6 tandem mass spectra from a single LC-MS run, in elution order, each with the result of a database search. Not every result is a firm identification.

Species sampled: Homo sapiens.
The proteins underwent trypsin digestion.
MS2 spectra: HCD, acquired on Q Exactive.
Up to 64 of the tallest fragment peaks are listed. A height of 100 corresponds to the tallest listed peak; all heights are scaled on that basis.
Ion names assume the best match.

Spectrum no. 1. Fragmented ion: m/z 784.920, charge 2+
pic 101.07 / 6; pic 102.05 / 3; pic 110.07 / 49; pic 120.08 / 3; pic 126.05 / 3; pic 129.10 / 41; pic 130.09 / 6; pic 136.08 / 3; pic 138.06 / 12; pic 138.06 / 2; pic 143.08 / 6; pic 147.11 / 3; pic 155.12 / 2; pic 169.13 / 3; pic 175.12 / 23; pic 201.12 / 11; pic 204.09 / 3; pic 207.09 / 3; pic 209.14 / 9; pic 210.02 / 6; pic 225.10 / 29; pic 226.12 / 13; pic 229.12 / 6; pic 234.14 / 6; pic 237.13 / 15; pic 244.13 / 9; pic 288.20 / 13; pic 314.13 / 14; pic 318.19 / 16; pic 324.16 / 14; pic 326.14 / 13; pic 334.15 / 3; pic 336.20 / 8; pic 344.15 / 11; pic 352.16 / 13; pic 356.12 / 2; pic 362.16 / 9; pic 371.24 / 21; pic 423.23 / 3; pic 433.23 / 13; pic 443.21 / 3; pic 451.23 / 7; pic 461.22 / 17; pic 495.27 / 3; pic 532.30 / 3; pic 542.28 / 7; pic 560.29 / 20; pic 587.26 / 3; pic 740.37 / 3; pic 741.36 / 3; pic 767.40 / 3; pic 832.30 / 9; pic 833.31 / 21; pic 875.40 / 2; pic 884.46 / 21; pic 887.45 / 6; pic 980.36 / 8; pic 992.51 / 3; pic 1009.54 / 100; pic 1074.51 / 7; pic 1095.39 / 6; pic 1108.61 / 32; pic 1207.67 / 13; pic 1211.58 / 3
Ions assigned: 175.12 y1 +R, 288.20 y2 +I, 1009.54 y9, 1108.61 y10 +V, 1207.67 y11 +V, 225.10 b2 +HS, 362.16 b3 +H, 461.22 b4 +V, 560.29 b5 +V, 992.51 y9-NH3, 207.09 b2-H2O, 344.15 b3-H2O, 443.21 b4-H2O, 542.28 b5-H2O, 767.40 b7-H2O, 433.23 a4, 532.30 a5, 209.14 int(HV-CO), 226.12 int(PQ), 237.13 int(HV), 324.16 int(SHV), 336.20 int(HVV), 423.23 int(SHVV), 101.07 imm(Q), 102.05 imm(E), 110.07 imm(H)
Likeliest peptide: HSHVVPQPVNGEIR, good, 90%
PTMs: none | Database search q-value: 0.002 | Source protein: Basic helix-loop-helix ARNT-like protein 1 (BMAL1, O00327) | Taxon: Homo sapiens | Peptide ends: one end was not made by the enzyme

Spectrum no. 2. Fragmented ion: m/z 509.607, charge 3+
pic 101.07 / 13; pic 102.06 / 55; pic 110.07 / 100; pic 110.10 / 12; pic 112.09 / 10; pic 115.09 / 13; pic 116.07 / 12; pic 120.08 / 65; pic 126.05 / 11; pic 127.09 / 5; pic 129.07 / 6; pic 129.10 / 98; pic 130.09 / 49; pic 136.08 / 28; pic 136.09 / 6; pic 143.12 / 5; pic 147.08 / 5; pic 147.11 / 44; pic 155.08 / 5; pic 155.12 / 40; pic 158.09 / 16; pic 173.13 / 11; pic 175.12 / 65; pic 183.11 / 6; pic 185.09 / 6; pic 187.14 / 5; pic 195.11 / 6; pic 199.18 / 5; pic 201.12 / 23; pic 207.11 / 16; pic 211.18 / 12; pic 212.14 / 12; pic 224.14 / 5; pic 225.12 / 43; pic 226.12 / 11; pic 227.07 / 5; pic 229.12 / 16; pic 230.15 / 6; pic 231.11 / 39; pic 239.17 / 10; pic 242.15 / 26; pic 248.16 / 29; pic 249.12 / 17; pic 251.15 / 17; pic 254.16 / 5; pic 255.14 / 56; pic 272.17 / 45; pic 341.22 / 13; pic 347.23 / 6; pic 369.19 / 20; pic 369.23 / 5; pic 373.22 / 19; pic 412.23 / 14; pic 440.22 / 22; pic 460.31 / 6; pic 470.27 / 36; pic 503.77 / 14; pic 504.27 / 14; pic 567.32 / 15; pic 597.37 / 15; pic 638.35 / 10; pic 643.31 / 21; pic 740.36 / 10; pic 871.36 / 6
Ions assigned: 147.11 y1 +K, 248.16 y2 +T, 347.23 y3 +V, 460.31 y4 +L, 597.37 y5 +H, 242.15 b2 +(+26.02)-SK, 341.22 b3 +V, 129.10 y1-H2O, 130.09 y1-NH3, 230.15 y2-H2O, 116.07 y2-NH3++, 224.14 b2-H2O, 225.12 b2-NH3, 102.06 imm(E), 110.07 imm(H)
Likeliest peptide: (+26.02)-SKVEETTEHLVTK, fair, 75%; else none of these, speculative, 25%

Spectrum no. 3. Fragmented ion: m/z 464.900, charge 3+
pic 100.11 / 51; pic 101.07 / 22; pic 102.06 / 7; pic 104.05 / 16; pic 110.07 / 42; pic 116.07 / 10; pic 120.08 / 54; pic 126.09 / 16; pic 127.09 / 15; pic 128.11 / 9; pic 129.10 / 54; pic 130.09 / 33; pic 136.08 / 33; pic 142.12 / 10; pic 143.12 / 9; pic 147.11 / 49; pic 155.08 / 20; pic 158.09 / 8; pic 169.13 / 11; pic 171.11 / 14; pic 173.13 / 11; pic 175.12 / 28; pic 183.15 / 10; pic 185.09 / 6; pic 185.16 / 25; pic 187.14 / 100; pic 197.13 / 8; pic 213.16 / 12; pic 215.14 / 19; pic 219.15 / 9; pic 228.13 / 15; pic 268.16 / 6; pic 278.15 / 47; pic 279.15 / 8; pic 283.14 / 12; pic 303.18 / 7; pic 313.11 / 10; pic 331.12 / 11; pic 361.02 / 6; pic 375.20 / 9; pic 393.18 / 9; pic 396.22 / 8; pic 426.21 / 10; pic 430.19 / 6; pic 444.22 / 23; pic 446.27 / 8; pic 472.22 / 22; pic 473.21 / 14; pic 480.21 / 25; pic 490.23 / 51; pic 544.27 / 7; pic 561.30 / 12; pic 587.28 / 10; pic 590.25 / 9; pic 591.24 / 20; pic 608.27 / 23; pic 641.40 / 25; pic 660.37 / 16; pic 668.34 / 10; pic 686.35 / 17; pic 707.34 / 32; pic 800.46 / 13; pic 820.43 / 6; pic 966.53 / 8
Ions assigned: 147.11 y1 +K, 278.15 y2 +M, 393.18 y3 +D, 480.21 y4 +S, 608.27 y5 +Q, 707.34 y6 +V, 171.11 b1 +(+42.01)-K, 375.20 b3 +FG, 490.23 b4 +D, 587.28 b5 +P, 686.35 b6 +V, 129.10 y1-H2O, 130.09 y1-NH3, 590.25 y5-H2O, 591.24 y5-NH3, 472.22 b4-H2O, 473.21 b4-NH3, 668.34 b6-H2O, 143.12 a1, 313.11 int(QSD-H2O), 331.12 int(QSD), 430.19 int(VQSD), 101.07 imm(Q), 104.05 imm(M), 120.08 imm(F)
Likeliest peptide: (+42.01)-KFGDPVVQSDMK, good, 90%
PTMs: acetylation on the N-terminus | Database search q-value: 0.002 | Source protein: Heat shock 70 kDa protein 1A (HSPA1A, P0DMV8) | Taxon: Homo sapiens

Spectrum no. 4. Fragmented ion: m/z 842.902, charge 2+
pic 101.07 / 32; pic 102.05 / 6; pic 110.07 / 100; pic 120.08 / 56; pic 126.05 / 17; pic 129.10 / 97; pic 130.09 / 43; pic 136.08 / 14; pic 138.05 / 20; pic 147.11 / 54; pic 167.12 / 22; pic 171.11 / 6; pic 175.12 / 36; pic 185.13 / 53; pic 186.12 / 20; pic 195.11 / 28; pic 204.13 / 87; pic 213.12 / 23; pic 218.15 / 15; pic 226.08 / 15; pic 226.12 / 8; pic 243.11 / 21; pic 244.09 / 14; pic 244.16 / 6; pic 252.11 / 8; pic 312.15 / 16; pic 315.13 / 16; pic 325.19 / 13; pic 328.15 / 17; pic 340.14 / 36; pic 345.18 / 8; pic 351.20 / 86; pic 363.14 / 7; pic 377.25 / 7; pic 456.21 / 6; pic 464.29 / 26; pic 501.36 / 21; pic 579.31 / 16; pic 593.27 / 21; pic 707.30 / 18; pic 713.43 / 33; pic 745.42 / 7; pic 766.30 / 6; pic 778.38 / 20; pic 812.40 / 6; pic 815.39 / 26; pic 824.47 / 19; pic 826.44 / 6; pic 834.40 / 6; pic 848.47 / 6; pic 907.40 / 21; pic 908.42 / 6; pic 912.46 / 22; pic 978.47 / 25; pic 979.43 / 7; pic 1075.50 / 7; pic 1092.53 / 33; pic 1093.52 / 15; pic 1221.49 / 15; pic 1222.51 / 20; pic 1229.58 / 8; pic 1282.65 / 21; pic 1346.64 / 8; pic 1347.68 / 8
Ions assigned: 147.11 y1 +K, 204.13 y2 +G, 351.20 y3 +F, 464.29 y4 +I, 579.31 y5 +D, 978.47 y9, 1092.53 y10 +N, 1229.58 y11 +H, 213.12 b2 +(+42.01)-AV, 328.15 b3 +D, 456.21 b4 +Q, 593.27 b5 +H, 707.30 b6 +N, 907.40 b8 +AE, 1221.49 b11 +AQD, 129.10 y1-H2O, 130.09 y1-NH3, 186.12 y2-H2O, 1075.50 y10-NH3, 195.11 b2-H2O, 185.13 a2, 834.40 precursor-NH3++, 244.09 int(DQ), 252.11 int(HN), 315.13 int(NAE), 101.07 imm(Q), 102.05 imm(E), 110.07 imm(H), 120.08 imm(F), 1222.51 b11 13C
Likeliest peptide: (+42.01)-AVDQHNAEAQDIFGK, good, 85%; else none of these, speculative, 15%
PTMs: acetylation on the N-terminus | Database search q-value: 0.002 | Source protein: Kinesin-like protein KIF11 (KIF11, P52732) | Taxon: Homo sapiens

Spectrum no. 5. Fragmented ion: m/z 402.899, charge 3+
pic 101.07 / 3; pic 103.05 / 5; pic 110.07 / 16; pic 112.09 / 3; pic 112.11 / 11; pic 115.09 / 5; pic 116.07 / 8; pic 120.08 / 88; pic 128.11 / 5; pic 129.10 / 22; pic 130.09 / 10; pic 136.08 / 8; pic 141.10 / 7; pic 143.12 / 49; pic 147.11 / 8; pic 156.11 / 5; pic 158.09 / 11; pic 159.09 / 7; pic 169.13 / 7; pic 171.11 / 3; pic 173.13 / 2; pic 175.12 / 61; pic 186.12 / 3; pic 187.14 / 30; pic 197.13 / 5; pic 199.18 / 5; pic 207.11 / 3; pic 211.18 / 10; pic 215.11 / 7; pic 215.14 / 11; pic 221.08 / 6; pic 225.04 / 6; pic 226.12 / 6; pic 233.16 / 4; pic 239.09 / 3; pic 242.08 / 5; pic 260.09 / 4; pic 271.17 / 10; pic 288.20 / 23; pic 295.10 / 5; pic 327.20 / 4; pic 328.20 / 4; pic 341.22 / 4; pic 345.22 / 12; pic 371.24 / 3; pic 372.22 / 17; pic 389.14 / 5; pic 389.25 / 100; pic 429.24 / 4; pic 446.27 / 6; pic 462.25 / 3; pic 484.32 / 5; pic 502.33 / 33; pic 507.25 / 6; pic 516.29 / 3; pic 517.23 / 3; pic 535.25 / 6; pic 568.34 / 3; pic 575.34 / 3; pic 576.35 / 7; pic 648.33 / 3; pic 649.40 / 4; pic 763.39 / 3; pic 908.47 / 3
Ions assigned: 175.12 y1 +R, 288.20 y2 +L, 389.25 y3 +T, 502.33 y4 +I, 649.40 y5 +F, 908.47 y8 +DGS, 171.11 b1 +(+57.02)-I, 158.09 y1-NH3, 271.17 y2-NH3, 371.24 y3-H2O, 372.22 y3-NH3, 186.12 y3-H2O++, 484.32 y4-H2O, 141.10 b2-H2O++, 143.12 a1, 187.14 int(IT-CO), 197.13 int(IT-H2O), 215.14 int(IT), 242.08 int(DGS-H2O), 260.09 int(DGS), 112.09 imm(R-NH3), 120.08 imm(F)
Likeliest peptide: (+57.02)-IKDGSFITLR, fair, 80%; else IK(+57.02)DGSFITLR, speculative, 10%; else none of these, speculative, 10%
The site of the modification is ambiguous.
Source protein: Basic helix-loop-helix ARNT-like protein 1 (BMAL1, O00327) | Taxon: Homo sapiens

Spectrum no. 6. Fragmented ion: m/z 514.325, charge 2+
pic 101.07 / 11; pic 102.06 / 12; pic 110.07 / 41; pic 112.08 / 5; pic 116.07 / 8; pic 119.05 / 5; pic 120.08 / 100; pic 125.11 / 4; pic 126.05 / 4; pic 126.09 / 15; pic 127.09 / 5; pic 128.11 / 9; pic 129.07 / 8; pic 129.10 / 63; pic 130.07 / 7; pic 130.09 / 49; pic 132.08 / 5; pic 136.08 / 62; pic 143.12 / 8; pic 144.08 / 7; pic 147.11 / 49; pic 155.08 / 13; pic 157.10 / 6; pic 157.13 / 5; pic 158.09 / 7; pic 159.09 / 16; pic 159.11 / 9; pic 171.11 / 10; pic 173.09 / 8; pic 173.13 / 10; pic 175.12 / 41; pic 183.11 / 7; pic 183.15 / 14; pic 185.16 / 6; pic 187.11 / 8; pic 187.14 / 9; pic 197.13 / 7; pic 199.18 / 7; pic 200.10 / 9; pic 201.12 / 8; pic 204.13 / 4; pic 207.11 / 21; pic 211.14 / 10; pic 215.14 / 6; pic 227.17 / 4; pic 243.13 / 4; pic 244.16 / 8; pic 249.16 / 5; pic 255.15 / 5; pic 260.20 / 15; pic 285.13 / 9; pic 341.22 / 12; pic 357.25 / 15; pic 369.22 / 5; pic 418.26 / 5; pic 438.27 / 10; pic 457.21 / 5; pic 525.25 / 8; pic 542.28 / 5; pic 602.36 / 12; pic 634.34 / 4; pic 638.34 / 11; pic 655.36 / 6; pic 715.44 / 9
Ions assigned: 147.11 y1 +K, 260.20 y2 +I, 171.11 b1 +(+42.01)-K, 542.28 b4 +EEI, 655.36 b5 +L, 129.10 y1-H2O, 130.09 y1-NH3, 525.25 b4-NH3, 638.34 b5-NH3, 143.12 a1, 102.06 imm(E)
Likeliest peptide: (+42.01)-KEEILLIK, fair, 70%; else K(+42.01)EEILLIK, speculative, 10%; else none of these, speculative, 20%
The site of the modification is ambiguous.